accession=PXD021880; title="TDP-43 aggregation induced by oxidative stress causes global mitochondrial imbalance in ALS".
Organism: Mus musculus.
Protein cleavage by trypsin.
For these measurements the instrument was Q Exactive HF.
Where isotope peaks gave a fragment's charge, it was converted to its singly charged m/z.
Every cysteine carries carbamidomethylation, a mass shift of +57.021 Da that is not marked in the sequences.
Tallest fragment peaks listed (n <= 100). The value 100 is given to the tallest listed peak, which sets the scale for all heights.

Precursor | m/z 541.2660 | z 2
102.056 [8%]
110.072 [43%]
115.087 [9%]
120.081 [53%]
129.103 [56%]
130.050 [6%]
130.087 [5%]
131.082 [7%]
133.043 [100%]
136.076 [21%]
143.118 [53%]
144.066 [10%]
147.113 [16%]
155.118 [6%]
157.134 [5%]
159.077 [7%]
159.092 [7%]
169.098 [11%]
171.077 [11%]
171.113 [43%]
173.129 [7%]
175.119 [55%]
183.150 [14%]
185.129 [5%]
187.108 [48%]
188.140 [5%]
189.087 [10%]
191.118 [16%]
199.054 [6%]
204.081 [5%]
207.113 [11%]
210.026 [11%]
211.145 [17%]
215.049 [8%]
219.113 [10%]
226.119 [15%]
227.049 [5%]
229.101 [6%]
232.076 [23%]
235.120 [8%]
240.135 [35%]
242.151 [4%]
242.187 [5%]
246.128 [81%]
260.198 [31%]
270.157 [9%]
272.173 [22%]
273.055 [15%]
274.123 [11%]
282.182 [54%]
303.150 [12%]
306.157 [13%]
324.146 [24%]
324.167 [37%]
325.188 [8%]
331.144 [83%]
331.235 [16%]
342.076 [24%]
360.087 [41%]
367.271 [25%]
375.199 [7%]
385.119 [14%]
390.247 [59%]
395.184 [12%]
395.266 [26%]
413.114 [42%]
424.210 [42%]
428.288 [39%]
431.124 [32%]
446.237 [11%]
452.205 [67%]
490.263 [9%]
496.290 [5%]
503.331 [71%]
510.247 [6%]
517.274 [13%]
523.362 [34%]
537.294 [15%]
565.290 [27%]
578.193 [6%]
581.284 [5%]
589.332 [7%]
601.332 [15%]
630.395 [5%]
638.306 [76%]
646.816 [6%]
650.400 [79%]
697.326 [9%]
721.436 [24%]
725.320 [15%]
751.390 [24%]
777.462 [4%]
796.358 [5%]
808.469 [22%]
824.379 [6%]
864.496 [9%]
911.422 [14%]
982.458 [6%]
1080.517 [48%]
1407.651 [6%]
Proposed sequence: VACIGAWHPA (very high, 99%)
Formula: C49H72N14O12S
Precursor error: -0.0 ppm
Matched intensity: 30%
Bonds covered: 8 of 9
Measured neutral mass: 1080.517 Da
Annotated peaks:
187.11: y2
324.17: y3
510.25: y4
581.28: y5
638.31: y6
751.39: y7
911.42: y8
982.46: y9
171.11: b2
331.14: b3
169.10: y2-H2O
306.16: y3-H2O
143.12: a2
303.15: a3
242.15: int IGA
395.18: int AWH
452.21: int GAWH
110.07: immonium H
133.04: immonium C(cam)
159.09: immonium W